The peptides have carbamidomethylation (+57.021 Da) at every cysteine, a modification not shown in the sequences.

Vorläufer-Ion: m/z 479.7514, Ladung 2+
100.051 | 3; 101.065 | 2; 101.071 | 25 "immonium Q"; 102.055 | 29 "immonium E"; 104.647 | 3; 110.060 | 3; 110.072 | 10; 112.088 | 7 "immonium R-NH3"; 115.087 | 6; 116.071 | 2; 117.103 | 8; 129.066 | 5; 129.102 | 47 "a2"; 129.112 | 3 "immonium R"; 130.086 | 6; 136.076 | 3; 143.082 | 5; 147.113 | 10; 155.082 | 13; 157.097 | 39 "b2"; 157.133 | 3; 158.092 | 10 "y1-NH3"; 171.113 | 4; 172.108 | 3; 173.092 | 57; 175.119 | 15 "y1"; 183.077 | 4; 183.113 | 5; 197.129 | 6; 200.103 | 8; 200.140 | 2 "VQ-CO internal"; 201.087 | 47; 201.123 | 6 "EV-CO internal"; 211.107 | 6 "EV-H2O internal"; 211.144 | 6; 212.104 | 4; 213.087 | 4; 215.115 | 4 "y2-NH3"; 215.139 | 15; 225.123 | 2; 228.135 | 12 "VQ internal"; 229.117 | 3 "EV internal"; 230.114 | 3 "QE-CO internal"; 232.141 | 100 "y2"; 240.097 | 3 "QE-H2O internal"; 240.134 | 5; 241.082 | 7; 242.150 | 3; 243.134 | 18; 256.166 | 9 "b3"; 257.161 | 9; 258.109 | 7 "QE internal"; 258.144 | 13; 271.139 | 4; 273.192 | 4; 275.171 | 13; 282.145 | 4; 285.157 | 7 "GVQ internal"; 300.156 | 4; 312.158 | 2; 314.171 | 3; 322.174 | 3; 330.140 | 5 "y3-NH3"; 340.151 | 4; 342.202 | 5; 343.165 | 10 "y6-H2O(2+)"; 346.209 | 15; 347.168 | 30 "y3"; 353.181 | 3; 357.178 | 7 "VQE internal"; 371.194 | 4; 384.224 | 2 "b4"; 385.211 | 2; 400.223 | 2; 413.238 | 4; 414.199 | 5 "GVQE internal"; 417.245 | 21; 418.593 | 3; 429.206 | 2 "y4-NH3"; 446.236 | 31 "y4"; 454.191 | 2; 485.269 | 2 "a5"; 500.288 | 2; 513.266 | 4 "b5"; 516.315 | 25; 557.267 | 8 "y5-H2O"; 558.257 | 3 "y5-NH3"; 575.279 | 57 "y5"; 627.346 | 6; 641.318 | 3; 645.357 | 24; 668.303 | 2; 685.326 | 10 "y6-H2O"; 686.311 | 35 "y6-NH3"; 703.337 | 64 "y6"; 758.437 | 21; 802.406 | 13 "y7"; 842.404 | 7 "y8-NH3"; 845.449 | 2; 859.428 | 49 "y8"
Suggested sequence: VGVQEVDGR, probability 99%
Elemental formula: C39H67N13O15
Calculated monoisotopic mass: 957.4880 Da
Mass error: +0.3 ppm
Matched intensity: 58%
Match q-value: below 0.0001
Taxon: Bordetella bronchiseptica
Neutral mass: 957.488 Da

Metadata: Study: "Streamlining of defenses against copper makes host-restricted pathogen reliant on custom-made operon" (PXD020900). Sample from Bordetella bronchiseptica. Proteolysis was carried out with trypsin. MS/MS acquired on Q Exactive.